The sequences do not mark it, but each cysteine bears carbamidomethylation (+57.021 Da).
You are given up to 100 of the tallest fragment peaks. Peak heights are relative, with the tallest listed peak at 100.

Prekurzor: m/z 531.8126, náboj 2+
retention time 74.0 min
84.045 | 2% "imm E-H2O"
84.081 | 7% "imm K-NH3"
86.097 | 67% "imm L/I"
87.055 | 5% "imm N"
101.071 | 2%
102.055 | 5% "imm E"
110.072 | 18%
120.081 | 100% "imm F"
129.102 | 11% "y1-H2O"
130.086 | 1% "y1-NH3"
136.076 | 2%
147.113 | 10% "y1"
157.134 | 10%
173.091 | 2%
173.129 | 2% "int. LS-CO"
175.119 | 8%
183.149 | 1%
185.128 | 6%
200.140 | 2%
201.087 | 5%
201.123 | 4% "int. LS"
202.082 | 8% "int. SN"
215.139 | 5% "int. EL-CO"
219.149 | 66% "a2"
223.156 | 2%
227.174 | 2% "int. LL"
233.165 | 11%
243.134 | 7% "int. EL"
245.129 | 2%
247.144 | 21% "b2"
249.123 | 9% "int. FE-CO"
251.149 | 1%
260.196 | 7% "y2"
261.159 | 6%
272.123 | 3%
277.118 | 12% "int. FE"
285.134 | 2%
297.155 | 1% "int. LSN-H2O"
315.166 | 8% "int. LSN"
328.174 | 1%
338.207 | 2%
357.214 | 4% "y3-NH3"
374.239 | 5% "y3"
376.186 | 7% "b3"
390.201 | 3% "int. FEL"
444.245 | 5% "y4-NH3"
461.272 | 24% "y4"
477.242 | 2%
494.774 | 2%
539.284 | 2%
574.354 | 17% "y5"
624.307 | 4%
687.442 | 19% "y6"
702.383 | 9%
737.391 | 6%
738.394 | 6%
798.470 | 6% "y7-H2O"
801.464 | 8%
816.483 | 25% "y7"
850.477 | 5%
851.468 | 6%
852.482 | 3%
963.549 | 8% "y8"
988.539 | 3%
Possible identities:
1. VFELLSNLK | very strong, 99%
Theoretical neutral mass: 1061.6121 Da; Mass error: -1.4 ppm; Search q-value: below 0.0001

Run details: Taxon: Dreissena polymorpha. Protein digestion was performed with trypsin. Source instrument: Q Exactive.